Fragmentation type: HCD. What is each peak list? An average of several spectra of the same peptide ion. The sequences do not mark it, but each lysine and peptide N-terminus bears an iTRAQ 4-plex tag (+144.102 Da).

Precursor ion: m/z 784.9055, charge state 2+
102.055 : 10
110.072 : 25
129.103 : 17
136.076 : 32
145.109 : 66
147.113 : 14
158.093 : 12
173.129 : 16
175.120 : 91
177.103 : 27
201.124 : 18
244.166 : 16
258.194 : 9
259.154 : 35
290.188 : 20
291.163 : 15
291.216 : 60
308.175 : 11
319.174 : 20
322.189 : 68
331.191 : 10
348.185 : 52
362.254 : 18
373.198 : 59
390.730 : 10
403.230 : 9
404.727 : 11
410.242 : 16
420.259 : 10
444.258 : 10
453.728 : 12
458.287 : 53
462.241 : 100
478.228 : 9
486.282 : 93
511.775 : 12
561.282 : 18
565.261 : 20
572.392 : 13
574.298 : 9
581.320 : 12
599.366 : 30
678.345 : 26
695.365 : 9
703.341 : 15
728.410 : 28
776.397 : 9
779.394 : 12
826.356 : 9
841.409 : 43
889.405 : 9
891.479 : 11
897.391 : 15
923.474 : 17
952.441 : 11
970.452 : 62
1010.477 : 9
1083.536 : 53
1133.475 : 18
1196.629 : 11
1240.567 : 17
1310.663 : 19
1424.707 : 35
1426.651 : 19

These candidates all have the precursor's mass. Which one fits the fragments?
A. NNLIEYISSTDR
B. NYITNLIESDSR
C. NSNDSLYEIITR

NNLIEYISSTDR, option A. The matched b and y ions number 15 for A, 4 for B and 3 for C.

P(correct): 99%
Assignments:
m/z 102.055: imm(E)
m/z 136.076: imm(Y)
m/z 145.109: tag ion
m/z 158.093: y1-NH3
m/z 173.129: int IS-CO
m/z 175.120: y1
m/z 201.124: int IS
m/z 259.154: b1
m/z 373.198: b2
m/z 458.287: a3
m/z 478.228: y4
m/z 486.282: b3
m/z 565.261: y5
m/z 599.366: b4
m/z 678.345: y6
m/z 728.410: b5
m/z 776.397: p-NH3++
m/z 841.409: y7
m/z 891.479: b6
m/z 952.441: y8-H2O
m/z 970.452: y8
m/z 1083.536: y9
m/z 1196.629: y10
m/z 1310.663: y11